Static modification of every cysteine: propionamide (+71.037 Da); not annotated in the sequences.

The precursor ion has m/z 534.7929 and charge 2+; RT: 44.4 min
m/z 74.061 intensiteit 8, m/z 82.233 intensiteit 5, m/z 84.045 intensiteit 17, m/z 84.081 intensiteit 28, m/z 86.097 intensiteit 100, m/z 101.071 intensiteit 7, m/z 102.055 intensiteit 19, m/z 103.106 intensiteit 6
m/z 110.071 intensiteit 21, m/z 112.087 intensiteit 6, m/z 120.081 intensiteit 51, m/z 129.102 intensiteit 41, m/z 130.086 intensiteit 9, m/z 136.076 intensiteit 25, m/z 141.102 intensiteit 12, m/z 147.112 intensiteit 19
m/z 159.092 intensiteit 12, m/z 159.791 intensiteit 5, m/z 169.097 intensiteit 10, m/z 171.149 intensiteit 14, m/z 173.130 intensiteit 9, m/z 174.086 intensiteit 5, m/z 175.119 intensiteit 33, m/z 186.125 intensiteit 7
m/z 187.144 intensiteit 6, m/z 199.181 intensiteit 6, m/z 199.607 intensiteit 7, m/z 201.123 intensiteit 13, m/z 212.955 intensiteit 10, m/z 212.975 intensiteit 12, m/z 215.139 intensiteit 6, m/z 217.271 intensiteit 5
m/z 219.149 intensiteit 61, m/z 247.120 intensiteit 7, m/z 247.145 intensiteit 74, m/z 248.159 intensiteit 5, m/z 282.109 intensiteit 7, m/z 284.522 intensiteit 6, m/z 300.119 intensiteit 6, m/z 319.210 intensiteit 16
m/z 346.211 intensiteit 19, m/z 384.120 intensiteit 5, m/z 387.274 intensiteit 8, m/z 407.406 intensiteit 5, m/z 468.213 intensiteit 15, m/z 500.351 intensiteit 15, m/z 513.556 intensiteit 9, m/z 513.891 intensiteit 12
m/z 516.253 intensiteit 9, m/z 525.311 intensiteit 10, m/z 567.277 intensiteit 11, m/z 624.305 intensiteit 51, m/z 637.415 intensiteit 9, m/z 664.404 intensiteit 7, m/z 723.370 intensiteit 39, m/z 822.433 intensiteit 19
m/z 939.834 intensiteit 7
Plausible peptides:
* VFVVGVGM[+31.9898]TK | 90%
Modifications: dioxidation on M8
Chemical formula: C48H81N11O14S
Theoretical neutral mass: 1067.5685 Da
Share of listed intensity explained: 47%
Source protein: Sterol carrier protein 2 (SCP2, P07857)
Position in protein: 14-23
Precursor neutral mass: 1067.571 Da
Residues whose order the peaks leave open: V1-F2, G7-M8
Ion assignments:
m/z 247.15: b(2)
m/z 219.15: a(2)
m/z 120.08: imm F
m/z 624.31: y(6)
m/z 129.10: y(1)-H2O
m/z 723.37: y(7)
m/z 84.08: imm K-NH3
m/z 346.21: b(3)
m/z 822.43: y(8)
m/z 147.11: y(1)
m/z 468.21: y(4)
m/z 567.28: y(5)
m/z 130.09: y(1)-NH3
m/z 74.06: imm T
m/z 248.16: y(2)

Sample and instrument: The sample was taken from Bos taurus. The sample: strain: German Holstein; material: kidney cortex and medulla; medium: total mixed ration, 15% crude protein. The digesting enzyme was trypsin. The experiment used Q Exactive HF as its mass spectrometer.